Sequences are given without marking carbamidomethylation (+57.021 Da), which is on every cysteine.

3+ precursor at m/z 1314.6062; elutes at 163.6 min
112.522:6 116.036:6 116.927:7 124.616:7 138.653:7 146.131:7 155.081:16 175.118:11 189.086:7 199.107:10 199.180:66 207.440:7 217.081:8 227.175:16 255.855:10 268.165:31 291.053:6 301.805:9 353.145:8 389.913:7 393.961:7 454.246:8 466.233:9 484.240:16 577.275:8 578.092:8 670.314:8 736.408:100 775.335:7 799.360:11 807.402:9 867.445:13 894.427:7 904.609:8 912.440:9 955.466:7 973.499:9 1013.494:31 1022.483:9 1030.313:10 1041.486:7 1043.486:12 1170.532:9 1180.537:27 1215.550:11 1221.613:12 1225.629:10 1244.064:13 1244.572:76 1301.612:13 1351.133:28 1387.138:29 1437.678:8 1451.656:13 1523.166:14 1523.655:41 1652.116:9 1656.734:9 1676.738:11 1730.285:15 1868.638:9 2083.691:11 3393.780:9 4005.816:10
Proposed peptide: DTPGLWELEEATLGASSCPCVESVQGSTLMPVHVER
Confidence: 90%
PTMs: only the fixed ones
Precursor mass error: -8.0 ppm
Intensity explained: 39%
Taxon: Homo sapiens
Interpreted peaks:
112.522 6 unknown
116.036 6 unknown
116.927 7 unknown
124.616 7 unknown
138.653 7 unknown
146.131 7 unknown
155.081 16 unknown
175.118 11 y1
189.086 7 a2
199.107 10 unknown
199.180 66 unknown
207.440 7 unknown
217.081 8 b2
227.175 16 unknown
255.855 10 unknown
268.165 31 int. PGL
291.053 6 unknown
301.805 9 unknown
353.145 8 b4-H2O
389.913 7 unknown
393.961 7 unknown
454.246 8 int. PGLW
466.233 9 b5-H2O
484.240 16 b5
577.275 8 unknown
578.092 8 unknown
670.314 8 b6
736.408 100 y6
775.335 7 unknown
799.360 11 b7
807.402 9 unknown
867.445 13 y7
894.427 7 b8-H2O
904.609 8 unknown
912.440 9 b8
955.466 7 y17-H2O^2
973.499 9 unknown
1013.494 31 a9
1022.483 9 unknown
1030.313 10 unknown
1041.486 7 b9
1043.486 12 unknown
1170.532 9 b10
1180.537 27 unknown
1215.550 11 y22^2
1221.613 12 unknown
1225.629 10 y11
1244.064 13 y23^2
1244.572 76 unknown
1301.612 13 unknown
1351.133 28 y25^2
1387.138 29 unknown
1437.678 8 b13-H2O
1451.656 13 unknown
1523.166 14 unknown
1523.655 41 unknown
1652.116 9 unknown
1656.734 9 unknown
1676.738 11 unknown
1730.285 15 unknown
1868.638 9 unknown
2083.691 11 unknown
3393.780 9 unknown
4005.816 10 unknown

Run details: organism=Homo sapiens. Sample conditions: method: strong cation exchange fractionation; extract: strong cation exchange peptide fraction; fraction: SCX fraction 5. Fragmentation method: HCD.